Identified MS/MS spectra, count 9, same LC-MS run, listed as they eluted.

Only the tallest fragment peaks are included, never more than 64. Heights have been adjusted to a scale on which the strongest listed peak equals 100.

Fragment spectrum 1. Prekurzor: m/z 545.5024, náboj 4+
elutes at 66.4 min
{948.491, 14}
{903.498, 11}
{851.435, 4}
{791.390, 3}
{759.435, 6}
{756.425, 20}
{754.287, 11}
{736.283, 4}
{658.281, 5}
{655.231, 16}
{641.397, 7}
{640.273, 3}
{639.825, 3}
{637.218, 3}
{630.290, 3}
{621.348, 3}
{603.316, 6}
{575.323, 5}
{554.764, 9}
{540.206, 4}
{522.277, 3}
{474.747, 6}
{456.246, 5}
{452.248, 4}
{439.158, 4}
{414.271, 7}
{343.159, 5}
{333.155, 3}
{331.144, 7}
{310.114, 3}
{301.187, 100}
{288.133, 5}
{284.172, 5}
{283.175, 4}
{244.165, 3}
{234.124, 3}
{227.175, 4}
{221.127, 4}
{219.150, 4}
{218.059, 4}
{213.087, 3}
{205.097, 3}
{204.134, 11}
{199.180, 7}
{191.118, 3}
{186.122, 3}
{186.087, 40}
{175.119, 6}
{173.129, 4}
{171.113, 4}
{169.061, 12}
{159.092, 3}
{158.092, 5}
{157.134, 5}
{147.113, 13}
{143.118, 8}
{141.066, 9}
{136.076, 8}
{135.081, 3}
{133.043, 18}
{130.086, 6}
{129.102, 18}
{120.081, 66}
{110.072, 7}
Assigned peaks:
110.072 → imm(H)
120.081 → imm(F)
129.102 → y1-H2O
130.086 → y1-NH3
133.043 → imm(C(cam))
147.113 → y1
284.172 → y2
310.114 → b3
331.144 → GLC[Carbamidomethyl] internal
439.158 → b4
474.747 → y8^2+
522.277 → y4
540.206 → b5
554.764 → y9^2+
621.348 → y5
637.218 → b6-H2O
639.825 → y11^2+
655.231 → b6
736.283 → b7-H2O
851.435 → y7
948.491 → y8
Interpretation: N[Deamidated]GHETDVFGLC[Carbamidomethyl]PTEVTHHK
Confidence in the match: highly likely, 95%
Monoisotopic mass: 2177.9800 Da
Protein match: Apolipophorin (GEV33_014302, A0A8J6LD42)
Observed mass: 2177.980 Da

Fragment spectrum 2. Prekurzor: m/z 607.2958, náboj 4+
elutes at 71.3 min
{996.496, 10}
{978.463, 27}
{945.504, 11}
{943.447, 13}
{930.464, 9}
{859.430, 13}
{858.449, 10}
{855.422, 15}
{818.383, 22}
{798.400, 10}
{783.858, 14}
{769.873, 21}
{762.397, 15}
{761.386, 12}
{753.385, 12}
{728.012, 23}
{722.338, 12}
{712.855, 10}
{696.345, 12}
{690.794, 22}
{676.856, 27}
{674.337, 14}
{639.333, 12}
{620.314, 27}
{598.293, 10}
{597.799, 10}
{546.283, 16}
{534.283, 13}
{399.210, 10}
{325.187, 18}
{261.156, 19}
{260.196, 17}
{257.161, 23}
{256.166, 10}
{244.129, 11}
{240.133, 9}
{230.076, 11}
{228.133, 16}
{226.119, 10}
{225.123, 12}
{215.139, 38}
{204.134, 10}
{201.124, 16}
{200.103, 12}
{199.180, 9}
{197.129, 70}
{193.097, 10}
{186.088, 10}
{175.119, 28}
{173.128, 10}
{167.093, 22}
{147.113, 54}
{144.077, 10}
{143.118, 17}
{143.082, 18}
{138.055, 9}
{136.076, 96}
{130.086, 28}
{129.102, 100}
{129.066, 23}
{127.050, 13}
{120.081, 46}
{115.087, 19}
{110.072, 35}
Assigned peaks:
129.102 → y1-H2O
130.086 → y1-NH3
136.076 → imm(Y)
147.113 → y1
215.139 → a2
225.123 → b2-H2O
260.196 → y2
620.314 → y10^2+
639.333 → y5
676.856 → y11^2+
728.012 → y18^3+
855.422 → y14^2+
996.496 → y8
Interpretation: EIDNDKDNQLSREEVSEYLK via the M+2 peak
Confidence in the match: highly likely, 90%
Monoisotopic mass: 2423.1452 Da
Protein match: peptidylprolyl isomerase (GEV33_013097, A0A8J6L2Y3)
Observed mass: 2425.154 Da (M+2 peak)

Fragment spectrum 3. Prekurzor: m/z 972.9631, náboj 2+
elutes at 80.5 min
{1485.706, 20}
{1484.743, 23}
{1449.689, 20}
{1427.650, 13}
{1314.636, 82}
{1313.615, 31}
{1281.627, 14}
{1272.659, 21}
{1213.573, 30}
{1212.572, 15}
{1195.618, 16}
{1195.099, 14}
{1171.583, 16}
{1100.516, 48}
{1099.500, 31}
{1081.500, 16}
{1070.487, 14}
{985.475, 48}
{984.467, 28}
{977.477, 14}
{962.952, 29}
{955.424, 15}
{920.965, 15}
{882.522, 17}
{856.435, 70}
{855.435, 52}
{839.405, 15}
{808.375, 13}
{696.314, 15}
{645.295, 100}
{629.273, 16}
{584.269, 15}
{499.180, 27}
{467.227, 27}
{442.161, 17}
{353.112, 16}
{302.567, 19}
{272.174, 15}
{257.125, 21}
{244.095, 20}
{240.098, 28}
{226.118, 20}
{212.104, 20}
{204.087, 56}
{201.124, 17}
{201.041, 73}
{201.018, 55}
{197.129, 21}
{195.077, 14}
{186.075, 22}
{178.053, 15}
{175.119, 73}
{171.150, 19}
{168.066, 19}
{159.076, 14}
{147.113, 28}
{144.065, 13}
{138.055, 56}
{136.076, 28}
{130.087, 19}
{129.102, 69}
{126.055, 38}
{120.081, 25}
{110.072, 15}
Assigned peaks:
175.119 → y1
244.095 → b2
442.161 → b5-NH3
499.180 → b6-NH3
645.295 → y6
855.435 → y8
856.435 → y8 iso1
962.952 → p-NH3^2+
984.467 → y9
985.475 → y9 iso1
1081.500 → y10-H2O
1099.500 → y10
1212.572 → y11
1213.573 → y11 iso1
1313.615 → y12
Interpretation: QDSGAGITIDEPLPGSNDR via the M+3 peak
Confidence in the match: highly likely, 85%
Monoisotopic mass: 1940.9076 Da
Protein match: K Homology domain-containing protein (GEV33_003439, A0A8J6HRJ6)
Observed mass: 1943.912 Da (M+3 peak)

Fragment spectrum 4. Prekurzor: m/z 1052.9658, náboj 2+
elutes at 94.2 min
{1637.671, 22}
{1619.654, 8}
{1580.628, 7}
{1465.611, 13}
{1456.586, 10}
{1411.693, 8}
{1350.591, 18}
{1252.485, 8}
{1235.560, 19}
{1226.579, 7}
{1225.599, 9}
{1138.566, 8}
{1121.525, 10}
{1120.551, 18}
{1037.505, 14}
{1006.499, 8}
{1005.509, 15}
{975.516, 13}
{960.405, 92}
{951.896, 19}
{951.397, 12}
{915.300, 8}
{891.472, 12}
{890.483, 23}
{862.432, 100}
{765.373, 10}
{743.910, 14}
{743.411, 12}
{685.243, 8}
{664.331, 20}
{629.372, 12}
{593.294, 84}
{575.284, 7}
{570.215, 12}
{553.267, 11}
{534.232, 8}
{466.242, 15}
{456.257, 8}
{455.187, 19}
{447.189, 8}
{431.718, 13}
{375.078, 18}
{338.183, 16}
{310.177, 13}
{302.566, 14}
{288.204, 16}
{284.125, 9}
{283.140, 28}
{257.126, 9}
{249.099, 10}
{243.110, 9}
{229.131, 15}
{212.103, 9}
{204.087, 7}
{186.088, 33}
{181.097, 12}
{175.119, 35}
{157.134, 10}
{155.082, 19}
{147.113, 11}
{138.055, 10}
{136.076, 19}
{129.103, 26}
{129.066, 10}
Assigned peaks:
157.134 → a2
175.119 → y1
243.110 → GQG internal
283.140 → PGQ internal
288.204 → y2
455.187 → PGQGD internal
570.215 → PGQGDD internal
629.372 → y5
890.483 → y7
951.397 → y17-H2O^2+
951.896 → y17-NH3^2+
960.405 → y17^2+
1005.509 → y8
1120.551 → y9
1235.560 → y10
1350.591 → y11
1465.611 → y12
1580.628 → y13
1619.654 → y14-H2O
1637.671 → y14
Interpretation: ALPGQGDDDDDDNFNNIIR via the M+1 peak
Confidence in the match: almost certain, 99%
Monoisotopic mass: 2102.9141 Da
Protein match: Integral membrane protein 2 (GEV33_005696, A0A8J6HLY7)
Observed mass: 2103.917 Da (M+1 peak)

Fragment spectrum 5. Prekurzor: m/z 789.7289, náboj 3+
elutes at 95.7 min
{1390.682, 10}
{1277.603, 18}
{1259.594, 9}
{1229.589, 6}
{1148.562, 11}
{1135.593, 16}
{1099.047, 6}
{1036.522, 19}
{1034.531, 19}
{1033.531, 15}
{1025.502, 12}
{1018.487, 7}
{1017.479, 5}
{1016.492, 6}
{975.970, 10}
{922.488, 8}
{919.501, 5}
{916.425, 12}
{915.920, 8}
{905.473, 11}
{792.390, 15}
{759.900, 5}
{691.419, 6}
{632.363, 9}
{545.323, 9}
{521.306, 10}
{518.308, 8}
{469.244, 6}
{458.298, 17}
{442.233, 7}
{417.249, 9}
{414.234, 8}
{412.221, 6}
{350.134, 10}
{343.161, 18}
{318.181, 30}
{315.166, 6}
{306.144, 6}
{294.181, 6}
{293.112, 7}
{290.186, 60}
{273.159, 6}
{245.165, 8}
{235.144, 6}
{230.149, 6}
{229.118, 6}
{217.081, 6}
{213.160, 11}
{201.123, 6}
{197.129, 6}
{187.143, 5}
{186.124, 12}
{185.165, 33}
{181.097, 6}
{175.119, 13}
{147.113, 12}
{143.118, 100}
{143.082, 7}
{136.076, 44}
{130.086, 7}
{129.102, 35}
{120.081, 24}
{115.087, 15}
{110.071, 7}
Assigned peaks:
120.081 → imm(F)
129.102 → y1-H2O
130.086 → y1-NH3
143.118 → a1
147.113 → y1
201.123 → VT internal
217.081 → TD internal
230.149 → TK internal
290.186 → a2
318.181 → b2
417.249 → b3
458.298 → y4
545.323 → y5
632.363 → y6
759.900 → y14^2+
792.390 → y7
905.473 → y8
975.970 → y18^2+
1025.502 → y19^2+
1033.531 → y10
1034.531 → y10 iso1
1099.047 → y20^2+
1148.562 → y11
1259.594 → y12-H2O
1277.603 → y12
1390.682 → y13
Interpretation: [Carbamidomethyl]-IFVTDDTKIEDGALC[Carbamidomethyl]SSPTLK
Confidence in the match: highly likely, 85%
Monoisotopic mass: 2366.1675 Da
Protein match: Uncharacterized protein (GEV33_008753, A0A8J6HI48)
Observed mass: 2366.165 Da

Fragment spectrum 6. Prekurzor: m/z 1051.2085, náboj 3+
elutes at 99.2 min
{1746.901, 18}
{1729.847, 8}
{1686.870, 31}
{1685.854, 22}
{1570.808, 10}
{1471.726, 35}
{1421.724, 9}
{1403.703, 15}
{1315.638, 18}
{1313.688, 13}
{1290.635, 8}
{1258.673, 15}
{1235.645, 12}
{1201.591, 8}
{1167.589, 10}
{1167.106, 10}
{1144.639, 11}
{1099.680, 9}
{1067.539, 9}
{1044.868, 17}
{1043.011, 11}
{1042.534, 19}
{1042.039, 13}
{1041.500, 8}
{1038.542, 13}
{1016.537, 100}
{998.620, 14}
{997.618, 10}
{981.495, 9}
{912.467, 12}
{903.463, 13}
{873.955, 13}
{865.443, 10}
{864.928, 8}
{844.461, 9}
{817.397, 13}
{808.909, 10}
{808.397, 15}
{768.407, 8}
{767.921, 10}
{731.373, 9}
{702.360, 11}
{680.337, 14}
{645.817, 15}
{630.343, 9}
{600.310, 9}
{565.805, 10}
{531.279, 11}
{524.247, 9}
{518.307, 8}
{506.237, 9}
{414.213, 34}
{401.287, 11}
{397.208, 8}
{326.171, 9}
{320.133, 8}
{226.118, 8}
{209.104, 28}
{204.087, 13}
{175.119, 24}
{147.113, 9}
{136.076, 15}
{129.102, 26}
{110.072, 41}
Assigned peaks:
110.072 → imm(H)
136.076 → imm(Y)
175.119 → y1
204.087 → b4-H2O^2+
209.104 → b2
320.133 → b3-H2O
326.171 → LPD internal
401.287 → y3
506.237 → b5-H2O
524.247 → b5
565.805 → b11^2+
645.817 → b12^2+
680.337 → b7
702.360 → b13^2+
731.373 → PDLYNK internal
767.921 → y13^2+
808.397 → b15^2+
817.397 → b8
865.443 → y15-NH3^2+
873.955 → y15^2+
1016.537 → y9
1044.868 → p-NH3^3+
1067.539 → b19^2+
1144.639 → y10
1167.106 → y20^2+
1235.645 → y21^2+
1258.673 → y11
1290.635 → b12
1313.688 → y23^2+
1403.703 → b13
1421.724 → y12
1746.901 → y15
Interpretation: HAESVGVHSLLC[Carbamidomethyl]LPDLYNKPTNSSELIR via the M+2 peak
Confidence in the match: almost certain, 99%
Monoisotopic mass: 3148.5975 Da
Protein match: N-acetylneuraminate lyase (GEV33_004744, A0A8J6LFD9)
Observed mass: 3150.604 Da (M+2 peak)

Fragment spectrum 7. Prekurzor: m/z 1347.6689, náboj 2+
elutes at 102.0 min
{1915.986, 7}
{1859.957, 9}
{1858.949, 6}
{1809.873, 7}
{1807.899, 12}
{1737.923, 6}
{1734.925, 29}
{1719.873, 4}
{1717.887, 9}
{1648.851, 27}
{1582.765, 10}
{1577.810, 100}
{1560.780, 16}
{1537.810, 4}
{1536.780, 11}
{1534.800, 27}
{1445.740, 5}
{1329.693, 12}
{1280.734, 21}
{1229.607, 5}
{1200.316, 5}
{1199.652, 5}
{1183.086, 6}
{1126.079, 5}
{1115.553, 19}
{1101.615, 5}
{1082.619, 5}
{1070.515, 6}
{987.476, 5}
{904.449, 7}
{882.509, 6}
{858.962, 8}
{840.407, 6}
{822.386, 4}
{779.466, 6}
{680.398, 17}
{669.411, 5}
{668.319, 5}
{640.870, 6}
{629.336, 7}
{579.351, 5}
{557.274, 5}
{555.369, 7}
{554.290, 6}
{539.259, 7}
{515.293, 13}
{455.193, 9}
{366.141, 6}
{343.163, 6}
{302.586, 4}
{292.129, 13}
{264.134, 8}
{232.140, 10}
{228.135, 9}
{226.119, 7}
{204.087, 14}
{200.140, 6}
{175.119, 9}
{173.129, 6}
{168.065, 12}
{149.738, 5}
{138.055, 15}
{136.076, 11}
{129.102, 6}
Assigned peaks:
173.129 → a2
175.119 → y1
232.140 → y2
515.293 → y5
554.290 → b6
629.336 → y6
904.449 → y18^2+
1115.553 → y11
1229.607 → y12
1445.740 → b15-H2O
1582.765 → y15
1807.899 → y18
Interpretation: SLQPGAPSFPGAPQQNGGWSVNPSVGR via the M+2 peak
Confidence in the match: highly likely, 90%
Monoisotopic mass: 2691.3154 Da
Observed mass: 2693.323 Da (M+2 peak)

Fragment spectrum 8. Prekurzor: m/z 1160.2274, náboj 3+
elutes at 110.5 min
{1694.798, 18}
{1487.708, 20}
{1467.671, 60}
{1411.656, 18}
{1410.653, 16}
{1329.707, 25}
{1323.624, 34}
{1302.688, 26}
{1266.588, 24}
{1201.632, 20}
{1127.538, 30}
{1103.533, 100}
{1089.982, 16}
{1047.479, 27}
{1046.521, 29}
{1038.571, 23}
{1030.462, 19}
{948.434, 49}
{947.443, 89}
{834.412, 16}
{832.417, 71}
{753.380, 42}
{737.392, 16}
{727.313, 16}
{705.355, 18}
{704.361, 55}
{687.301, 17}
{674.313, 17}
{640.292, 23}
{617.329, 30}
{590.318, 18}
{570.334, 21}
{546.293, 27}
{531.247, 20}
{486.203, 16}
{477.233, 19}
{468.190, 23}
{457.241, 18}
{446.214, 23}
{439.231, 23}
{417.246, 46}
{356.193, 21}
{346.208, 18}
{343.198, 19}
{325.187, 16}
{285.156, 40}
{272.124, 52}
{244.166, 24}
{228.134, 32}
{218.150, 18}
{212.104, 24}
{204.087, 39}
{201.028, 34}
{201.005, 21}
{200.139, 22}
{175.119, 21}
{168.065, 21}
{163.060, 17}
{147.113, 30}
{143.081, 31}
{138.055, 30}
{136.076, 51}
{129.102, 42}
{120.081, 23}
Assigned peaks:
120.081 → imm(F)
129.102 → y1-H2O
136.076 → imm(Y)
143.081 → b2
147.113 → y1
200.139 → y2-H2O
212.104 → PN internal
218.150 → y2
228.134 → NL internal
272.124 → b3
285.156 → GLN internal
325.187 → PNL internal
346.208 → y3
356.193 → NLQ internal
417.246 → y4
546.293 → y5
617.329 → y6
687.301 → b7
704.361 → y7
832.417 → y9
947.443 → y10
1046.521 → y11
1047.479 → b11
1103.533 → y12
1266.588 → y13
1323.624 → y14
1410.653 → y15
1411.656 → y15 iso1
1467.671 → y16
1694.798 → y18
Interpretation: AAEVSDNGFGVGGPNLQGLNLGSGYGVDGASAEAQAK via the M+1 peak
Confidence in the match: highly likely, 95%
Monoisotopic mass: 3476.6444 Da
Protein match: Fibroin heavy chain-like (GEV33_004726, A0A8J6LG41)
Observed mass: 3477.660 Da (M+1 peak)

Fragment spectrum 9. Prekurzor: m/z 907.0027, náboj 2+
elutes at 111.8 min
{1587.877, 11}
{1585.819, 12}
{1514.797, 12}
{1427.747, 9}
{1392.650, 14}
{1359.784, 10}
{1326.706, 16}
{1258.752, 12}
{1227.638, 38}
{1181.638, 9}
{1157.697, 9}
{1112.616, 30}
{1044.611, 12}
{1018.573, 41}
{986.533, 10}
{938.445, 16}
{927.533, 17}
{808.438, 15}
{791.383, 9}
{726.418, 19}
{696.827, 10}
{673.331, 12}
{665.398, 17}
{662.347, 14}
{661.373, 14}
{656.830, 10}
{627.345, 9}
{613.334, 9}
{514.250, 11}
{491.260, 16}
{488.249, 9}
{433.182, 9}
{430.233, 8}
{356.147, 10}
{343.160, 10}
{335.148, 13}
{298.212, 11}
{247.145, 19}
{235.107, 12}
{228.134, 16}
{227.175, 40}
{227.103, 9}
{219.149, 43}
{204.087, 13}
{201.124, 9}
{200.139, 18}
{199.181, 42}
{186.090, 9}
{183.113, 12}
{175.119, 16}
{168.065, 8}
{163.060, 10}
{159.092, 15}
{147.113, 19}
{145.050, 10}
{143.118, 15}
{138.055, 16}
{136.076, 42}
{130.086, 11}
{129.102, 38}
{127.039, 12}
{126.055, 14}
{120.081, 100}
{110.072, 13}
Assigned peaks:
136.076 → imm(Y)
175.119 → y1
199.181 → a2
227.175 → b2
298.212 → b3
665.398 → y5
927.533 → y7
1112.616 → y9
1227.638 → y10
1326.706 → y11
1427.747 → y12
1514.797 → y13
1585.819 → y14
Interpretation: ILASTVDGQYVYTLLR via the M+1 peak
Confidence in the match: almost certain, 99%
Monoisotopic mass: 1810.9829 Da
Protein match: Low-density lipoprotein receptor-related protein 2 (GEV33_014122, A0A8J6H7A8)
Observed mass: 1811.991 Da (M+1 peak)

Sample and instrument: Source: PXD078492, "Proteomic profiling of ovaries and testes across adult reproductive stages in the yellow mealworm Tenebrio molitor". Origin (species): Tenebrio molitor. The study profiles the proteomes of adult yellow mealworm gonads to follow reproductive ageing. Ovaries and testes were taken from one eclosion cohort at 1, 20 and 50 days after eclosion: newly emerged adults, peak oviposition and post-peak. Sample conditions: material: ovary; time: 1 days post-eclosion. The digesting enzyme was trypsin. The peptide ions were fragmented by HCD; the mass spectrometer was Q Exactive HF.